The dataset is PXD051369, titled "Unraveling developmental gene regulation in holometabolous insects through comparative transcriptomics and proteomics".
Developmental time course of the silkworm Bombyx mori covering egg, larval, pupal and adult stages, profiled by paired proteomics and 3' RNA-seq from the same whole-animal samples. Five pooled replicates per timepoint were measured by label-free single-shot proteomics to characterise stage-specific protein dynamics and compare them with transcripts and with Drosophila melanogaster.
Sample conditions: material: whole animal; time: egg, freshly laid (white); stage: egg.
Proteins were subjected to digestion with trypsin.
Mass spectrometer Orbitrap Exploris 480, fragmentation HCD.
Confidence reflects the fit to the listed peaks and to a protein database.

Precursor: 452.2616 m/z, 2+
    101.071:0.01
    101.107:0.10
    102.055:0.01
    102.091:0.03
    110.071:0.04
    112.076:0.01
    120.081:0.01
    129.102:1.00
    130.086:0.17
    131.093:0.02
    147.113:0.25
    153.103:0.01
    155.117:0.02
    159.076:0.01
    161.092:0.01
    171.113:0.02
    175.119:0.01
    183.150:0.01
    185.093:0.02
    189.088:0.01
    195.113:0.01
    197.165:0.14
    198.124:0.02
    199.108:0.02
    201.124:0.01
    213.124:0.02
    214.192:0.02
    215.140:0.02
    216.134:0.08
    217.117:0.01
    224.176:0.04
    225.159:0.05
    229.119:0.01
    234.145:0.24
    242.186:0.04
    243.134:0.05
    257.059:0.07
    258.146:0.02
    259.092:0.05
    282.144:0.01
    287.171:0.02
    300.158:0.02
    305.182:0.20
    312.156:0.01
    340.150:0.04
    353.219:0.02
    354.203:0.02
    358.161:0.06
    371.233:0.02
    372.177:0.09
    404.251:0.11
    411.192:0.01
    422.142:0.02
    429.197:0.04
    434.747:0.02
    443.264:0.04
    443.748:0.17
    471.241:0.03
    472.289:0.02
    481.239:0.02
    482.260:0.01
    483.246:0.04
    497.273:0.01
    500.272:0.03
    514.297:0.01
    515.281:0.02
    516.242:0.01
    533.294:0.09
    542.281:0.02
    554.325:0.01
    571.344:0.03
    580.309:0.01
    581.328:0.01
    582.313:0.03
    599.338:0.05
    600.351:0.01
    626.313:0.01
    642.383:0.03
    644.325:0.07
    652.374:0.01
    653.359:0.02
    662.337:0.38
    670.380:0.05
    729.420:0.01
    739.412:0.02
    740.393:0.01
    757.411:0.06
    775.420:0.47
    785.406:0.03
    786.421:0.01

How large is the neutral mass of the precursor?
902.509 Da, calculated as (m/z − 1.00728) × 2.

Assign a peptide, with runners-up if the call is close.
KLEEVASK (confidence 99%)

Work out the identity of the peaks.
101.107 a1+ | 102.055 Imm-E | 129.102 y1-H2O+ | 130.086 y1-NH3+ | 147.113 y1+ | 159.076 int. AS | 171.113 int. VA | 201.124 int. EV-CO | 214.192 a2+ | 215.140 int. LE-CO | 216.134 y2-H2O+ | 217.117 y2-NH3+ | 224.176 b2-H2O+ | 225.159 b2-NH3+ | 229.119 int. EV | 234.145 y2+ | 242.186 b2+ | 243.134 int. LE | 258.146 y5-H2O++ | 259.092 int. EE | 282.144 int. EVA-H2O | 287.171 y3-H2O+ | 300.158 int. EVA | 305.182 y3+ | 340.150 int. EEV-H2O | 353.219 b3-H2O+ | 354.203 b3-NH3+ | 358.161 int. EEV | 371.233 b3+ | 372.177 int. LEE | 404.251 y4+ | 429.197 int. EEVA | 443.748 parent-NH3++ | 482.260 b4-H2O+ | 483.246 b4-NH3+ | 500.272 b4+ | 515.281 y5-H2O+ | 533.294 y5+ | 571.344 a5+ | 581.328 b5-H2O+ | 582.313 b5-NH3+ | 599.338 b5+ | 642.383 a6+ | 644.325 y6-H2O+ | 652.374 b6-H2O+ | 662.337 y6+ | 670.380 b6+ | 729.420 a7+ | 757.411 b7+ | 775.420 y7+